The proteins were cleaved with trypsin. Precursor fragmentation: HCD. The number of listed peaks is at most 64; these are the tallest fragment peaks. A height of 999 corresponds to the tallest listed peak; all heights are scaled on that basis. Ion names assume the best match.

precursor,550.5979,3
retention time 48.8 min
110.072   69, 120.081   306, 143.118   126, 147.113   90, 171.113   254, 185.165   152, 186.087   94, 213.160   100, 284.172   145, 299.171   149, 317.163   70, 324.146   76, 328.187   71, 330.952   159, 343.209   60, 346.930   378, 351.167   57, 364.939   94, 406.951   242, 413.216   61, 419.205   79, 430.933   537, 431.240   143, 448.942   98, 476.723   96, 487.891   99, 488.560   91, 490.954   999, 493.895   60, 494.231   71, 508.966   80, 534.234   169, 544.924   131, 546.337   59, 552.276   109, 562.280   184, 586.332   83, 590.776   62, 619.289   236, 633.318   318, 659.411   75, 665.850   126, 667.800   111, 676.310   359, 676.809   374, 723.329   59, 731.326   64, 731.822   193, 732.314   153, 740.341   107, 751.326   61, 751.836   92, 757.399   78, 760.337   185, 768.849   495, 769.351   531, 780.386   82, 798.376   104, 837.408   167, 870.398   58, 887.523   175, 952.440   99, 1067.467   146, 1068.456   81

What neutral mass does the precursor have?
Evaluating 3 × (m/z − 1.00728) gives 1648.772 Da.

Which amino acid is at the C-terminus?
Lysine, symbol K.

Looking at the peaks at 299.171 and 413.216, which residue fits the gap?
The two peaks differ by 114.045; this matches asparagine (N), residue mass 114.043.

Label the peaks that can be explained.
147.113,y_1 +K
284.172,y_2 +H
431.240,y_3 +F
562.280,y_4 +M
633.318,y_5 +A
317.163,y_5²⁺
780.386,y_6 +F
837.408,y_7 +G
419.205,y_7²⁺
952.440,y_8 +N(+0.98)
476.723,y_8²⁺
1067.467,y_9 +D
534.234,y_9²⁺
590.776,y_10²⁺ +L
619.289,y_11²⁺ +G
676.310,y_12²⁺ +N
740.341,y_13²⁺ +Q
493.895,y_13³⁺
768.849,y_14²⁺ +G
171.113,b_2 +LG
299.171,b_3 +Q
413.216,b_4 +N
870.398,b_9
667.800,y_12-NH3²⁺
731.326,y_13-H2O²⁺
731.822,y_13-NH3²⁺
760.337,y_14-NH3²⁺
143.118,a_2
544.924,precursor-NH3³⁺
186.087,int GQ
110.072,H immonium
120.081,F immonium
494.231,y_13³⁺ iso1
676.809,y_12²⁺ iso1
769.351,y_14²⁺ iso1

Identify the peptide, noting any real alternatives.
  LGQNGLDN(+0.98)GFAMFHK (almost certain, 99%)